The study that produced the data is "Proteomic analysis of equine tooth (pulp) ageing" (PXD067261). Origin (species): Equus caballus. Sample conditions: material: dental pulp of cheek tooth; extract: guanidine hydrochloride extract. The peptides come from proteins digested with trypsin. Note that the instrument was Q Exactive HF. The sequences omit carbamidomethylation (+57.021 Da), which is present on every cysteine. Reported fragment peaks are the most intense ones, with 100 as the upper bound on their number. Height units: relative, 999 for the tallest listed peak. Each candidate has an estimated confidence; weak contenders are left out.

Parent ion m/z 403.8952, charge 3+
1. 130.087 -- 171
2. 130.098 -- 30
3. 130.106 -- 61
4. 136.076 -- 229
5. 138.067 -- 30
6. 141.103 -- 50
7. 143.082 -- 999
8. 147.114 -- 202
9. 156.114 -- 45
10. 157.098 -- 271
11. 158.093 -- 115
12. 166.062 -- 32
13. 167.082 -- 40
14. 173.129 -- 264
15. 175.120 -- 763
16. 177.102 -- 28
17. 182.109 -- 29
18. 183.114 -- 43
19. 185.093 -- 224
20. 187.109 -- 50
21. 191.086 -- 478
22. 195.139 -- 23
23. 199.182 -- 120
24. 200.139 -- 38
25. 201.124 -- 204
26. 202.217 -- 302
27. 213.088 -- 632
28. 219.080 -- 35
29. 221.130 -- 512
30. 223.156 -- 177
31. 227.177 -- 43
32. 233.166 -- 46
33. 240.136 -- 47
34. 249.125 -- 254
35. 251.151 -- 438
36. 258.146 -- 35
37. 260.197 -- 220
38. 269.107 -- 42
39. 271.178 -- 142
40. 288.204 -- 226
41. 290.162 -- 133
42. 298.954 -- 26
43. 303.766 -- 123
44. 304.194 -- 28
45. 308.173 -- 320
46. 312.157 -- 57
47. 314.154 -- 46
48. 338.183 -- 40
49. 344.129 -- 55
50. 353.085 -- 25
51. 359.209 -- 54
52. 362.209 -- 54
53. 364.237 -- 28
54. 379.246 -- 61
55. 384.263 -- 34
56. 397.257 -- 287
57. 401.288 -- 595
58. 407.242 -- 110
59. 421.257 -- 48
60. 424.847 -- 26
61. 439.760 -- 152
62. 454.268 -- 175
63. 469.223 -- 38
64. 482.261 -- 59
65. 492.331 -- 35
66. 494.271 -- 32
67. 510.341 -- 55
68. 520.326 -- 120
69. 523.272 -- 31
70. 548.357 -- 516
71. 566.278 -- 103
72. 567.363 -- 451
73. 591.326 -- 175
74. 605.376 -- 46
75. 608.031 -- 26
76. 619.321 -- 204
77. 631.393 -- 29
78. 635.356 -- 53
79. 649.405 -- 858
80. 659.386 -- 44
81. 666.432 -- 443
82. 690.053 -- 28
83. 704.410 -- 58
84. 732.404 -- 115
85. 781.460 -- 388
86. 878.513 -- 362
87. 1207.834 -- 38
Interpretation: ISMPDVGLHLK
Confidence: near certain
Monoisotopic mass: 1208.6587 Da
Mass error: +4.2 ppm
Explained intensity: 35%
Bonds covered: 9 of 10
Precursor neutral mass: 1208.664 Da
Peak identities:
649.405	y6-NH3
567.363	y5
666.432	y6
781.460	y7
878.513	y8
308.173	int(GLH)
397.257	y3
173.129	a2
260.197	y2
619.321	int(PDVGLH)
201.124	b2
147.114	y1
130.087	y1-NH3
439.760	y8(2+)
407.242	int(VGLH)
379.246	y3-H2O
482.261	int(PDVGL)
312.157	int(PDV)
344.129	int(MPD)
510.341	y4
421.257	int(GLHL)
314.154	b3-H2O
183.114	b2-H2O
492.331	y4-H2O
364.237	int(LHL)